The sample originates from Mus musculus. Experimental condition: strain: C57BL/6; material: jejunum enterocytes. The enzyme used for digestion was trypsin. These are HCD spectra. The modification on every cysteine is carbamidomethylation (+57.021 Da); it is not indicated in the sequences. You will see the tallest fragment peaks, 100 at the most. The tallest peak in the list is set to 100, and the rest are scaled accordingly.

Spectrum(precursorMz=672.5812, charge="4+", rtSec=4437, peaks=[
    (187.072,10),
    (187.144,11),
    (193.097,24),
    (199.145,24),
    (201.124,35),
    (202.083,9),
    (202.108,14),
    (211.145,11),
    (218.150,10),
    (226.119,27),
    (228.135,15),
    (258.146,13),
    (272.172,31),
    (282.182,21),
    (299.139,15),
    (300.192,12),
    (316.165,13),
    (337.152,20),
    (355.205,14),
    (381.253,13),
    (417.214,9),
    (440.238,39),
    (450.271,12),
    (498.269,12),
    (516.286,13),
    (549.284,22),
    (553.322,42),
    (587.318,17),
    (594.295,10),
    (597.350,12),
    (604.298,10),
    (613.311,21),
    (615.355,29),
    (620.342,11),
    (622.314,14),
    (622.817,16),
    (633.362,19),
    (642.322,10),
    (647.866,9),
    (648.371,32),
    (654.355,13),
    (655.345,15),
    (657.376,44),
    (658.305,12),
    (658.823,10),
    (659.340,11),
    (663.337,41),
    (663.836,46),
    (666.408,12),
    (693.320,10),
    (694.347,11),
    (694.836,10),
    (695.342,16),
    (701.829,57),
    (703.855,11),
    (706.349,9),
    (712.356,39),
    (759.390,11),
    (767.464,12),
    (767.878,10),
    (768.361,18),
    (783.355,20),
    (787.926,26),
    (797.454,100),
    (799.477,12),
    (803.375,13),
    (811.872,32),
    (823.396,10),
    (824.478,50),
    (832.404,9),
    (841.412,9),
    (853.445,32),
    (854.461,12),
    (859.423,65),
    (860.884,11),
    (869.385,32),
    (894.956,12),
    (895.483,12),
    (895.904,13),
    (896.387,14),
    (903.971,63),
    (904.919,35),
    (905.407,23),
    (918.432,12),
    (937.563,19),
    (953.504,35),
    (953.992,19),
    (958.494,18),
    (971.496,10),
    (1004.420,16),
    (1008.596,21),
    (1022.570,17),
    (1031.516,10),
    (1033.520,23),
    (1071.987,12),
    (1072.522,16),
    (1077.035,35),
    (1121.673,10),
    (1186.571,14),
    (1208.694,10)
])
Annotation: 440.238: y4 | 553.322: y5 +I | 666.408: y6 +I | 824.478: y8 +GT | 937.563: y9 +I | 1008.596: y10 +A | 1121.673: y11 +L | 787.926: y16(2+) | 853.445: y17(2+) +M | 903.971: y18(2+) +T | 953.504: y19(2+) +V | 1033.520: y20(2+) +C | 1077.035: y21(2+) +S | 258.146: b3 +AVS | 894.956: y18-18(2+) | 202.083: internal SGG
Assignment: AVSGGYSCVTMGGDHSLAIGTIIGHAR
Assignment confidence: very strong
Could also be: -
Modifications: only the fixed ones
Mass error: +0.1 ppm
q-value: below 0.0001
Source protein: Arginase-2, mitochondrial (Arg2, O08691)
Species: Mus musculus
Residues whose order the peaks leave open: A1-S3, G4-Y6, G12-S16, G20-T21, G24-R27